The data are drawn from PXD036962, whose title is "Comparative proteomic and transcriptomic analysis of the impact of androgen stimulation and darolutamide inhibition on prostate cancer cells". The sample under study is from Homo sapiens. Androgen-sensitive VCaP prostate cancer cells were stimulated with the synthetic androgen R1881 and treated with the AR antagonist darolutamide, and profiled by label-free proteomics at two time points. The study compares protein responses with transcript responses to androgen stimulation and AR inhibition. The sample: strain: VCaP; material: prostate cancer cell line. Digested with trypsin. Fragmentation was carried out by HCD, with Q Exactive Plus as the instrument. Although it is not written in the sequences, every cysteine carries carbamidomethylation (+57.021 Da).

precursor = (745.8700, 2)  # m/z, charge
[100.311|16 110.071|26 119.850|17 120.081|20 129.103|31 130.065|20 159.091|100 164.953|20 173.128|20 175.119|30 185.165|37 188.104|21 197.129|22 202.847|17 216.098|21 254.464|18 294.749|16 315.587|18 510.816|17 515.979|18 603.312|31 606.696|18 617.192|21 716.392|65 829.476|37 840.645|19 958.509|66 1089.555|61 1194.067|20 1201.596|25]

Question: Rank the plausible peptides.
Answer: NTWMELLEEAVR
P(correct): 0.99

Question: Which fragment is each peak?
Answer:
| m/z | ion |
|---|---|
| 175.119 | y1 |
| 603.312 | y5 |
| 716.392 | y6 |
| 829.476 | y7 |
| 958.509 | y8 |
| 1089.555 | y9 |
| 216.098 | b2 |
| 188.104 | a2 |
| 159.091 | Imm-W |